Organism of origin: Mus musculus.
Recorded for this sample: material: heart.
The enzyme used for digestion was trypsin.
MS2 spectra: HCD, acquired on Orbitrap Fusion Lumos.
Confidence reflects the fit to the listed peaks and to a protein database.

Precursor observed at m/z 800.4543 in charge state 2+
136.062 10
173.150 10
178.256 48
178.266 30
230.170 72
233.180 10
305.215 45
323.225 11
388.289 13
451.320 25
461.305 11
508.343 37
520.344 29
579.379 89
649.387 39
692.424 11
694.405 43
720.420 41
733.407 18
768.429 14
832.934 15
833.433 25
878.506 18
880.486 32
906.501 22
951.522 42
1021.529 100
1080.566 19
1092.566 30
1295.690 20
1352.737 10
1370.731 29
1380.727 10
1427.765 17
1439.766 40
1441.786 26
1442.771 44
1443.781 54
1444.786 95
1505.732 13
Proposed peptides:
1. SK[+304.2071]EAWDAGK[+304.2071], probability 99%
Calculated monoisotopic mass: 1598.8914 Da; Explained intensity: 49%; Source protein: Acetyl-CoA acetyltransferase, mitochondrial (Acat1, Q8QZT1); Position in protein: 219-227; Species: Mus musculus; Observed mass: 1598.894 Da
Ion assignments:
1021.529,b6
579.379,y3
305.215,intact tag
694.405,y4
951.522,y6
720.420,b4
649.387,b3
508.343,y2
880.486,y5
1092.566,b7
520.344,b2
451.320,y1
906.501,b5
1080.566,y7
878.506,a5
692.424,a4